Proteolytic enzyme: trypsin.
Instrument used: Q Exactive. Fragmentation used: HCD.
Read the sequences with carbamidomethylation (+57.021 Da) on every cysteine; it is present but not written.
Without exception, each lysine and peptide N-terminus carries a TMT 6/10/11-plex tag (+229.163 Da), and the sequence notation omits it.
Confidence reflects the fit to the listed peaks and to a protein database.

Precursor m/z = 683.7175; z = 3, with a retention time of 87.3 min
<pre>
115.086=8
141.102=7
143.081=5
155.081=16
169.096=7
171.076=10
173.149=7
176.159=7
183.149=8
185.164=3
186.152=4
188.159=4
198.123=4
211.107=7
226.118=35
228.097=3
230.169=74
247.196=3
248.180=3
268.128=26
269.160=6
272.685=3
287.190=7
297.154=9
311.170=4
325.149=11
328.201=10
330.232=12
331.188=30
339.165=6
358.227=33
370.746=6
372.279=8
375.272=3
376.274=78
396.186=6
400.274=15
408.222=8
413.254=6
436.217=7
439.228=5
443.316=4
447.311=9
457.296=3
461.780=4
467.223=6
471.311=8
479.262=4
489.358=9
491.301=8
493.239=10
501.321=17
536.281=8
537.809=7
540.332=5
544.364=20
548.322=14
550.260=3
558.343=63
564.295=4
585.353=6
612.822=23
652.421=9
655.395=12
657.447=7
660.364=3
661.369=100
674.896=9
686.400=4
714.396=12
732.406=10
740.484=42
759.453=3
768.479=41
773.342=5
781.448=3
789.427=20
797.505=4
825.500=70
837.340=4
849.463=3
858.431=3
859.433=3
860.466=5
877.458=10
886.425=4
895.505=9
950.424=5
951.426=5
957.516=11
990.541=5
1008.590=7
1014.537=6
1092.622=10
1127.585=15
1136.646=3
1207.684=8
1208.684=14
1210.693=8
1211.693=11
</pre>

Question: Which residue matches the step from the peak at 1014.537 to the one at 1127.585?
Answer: Observed difference: 113.048. Matching residue: proline (P) with oxidation. Residue mass: 113.048.

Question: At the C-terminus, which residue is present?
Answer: Lysine (K).

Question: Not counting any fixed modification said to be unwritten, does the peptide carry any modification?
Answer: Yes. On the peptide: oxidation on P9 and oxidation on P15.

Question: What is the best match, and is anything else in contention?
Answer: {"GLTGPIGPP(+15.99)GPAGAP(+15.99)GDK": "90%"}

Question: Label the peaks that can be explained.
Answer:
* 141.102 = internal-PA-CO
* 143.081 = internal-P(+15.99)G-CO
* 155.081 = internal-GP
* 169.096 = internal-PA
* 171.076 = internal-P(+15.99)G
* 211.107 = internal-PP(+15.99)
* 226.118 = internal-GPA
* 230.169 = whole tag
* 268.128 = internal-GPP(+15.99)
* 287.190 = b1
* 297.154 = internal-PAGA
* 325.149 = internal-GPP(+15.99)G
* 331.188 = y4++
* 339.165 = internal-P(+15.99)GPA
* 372.279 = a2
* 376.274 = y1
* 396.186 = internal-P(+15.99)GPAG
* 400.274 = b2
* 436.217 = internal-PP(+15.99)GPA
* 467.223 = internal-P(+15.99)GPAGA
* 479.262 = y8++
* 491.301 = y2
* 493.239 = internal-PP(+15.99)GPAG
* 501.321 = b3
* 540.332 = b4-H2O
* 548.322 = y3
* 558.343 = b4
* 564.295 = y10++
* 612.822 = y11++
* 655.395 = b5
* 661.369 = y4
* 714.396 = y5-H2O
* 732.406 = y5
* 740.484 = a6
* 768.479 = b6
* 789.427 = y6
* 797.505 = a7
* 825.500 = b7
* 860.466 = y7
* 957.516 = y8
* 1014.537 = y9
* 1092.622 = b10
* 1127.585 = y10

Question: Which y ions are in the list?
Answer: y1, y2, y3, y4, y5, y6, y7, y8, y9, y10 and y11.

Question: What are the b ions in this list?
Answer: b1, b2, b3, b4, b5, b6, b7 and b10.

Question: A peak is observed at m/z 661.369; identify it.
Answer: The ion observed at m/z 661.369 is y4. It represents the last 4 residues (PGDK), charge 1+.

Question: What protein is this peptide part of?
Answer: Collagen alpha-1(I) chain (Col1a1, P11087), residues 753 to 770.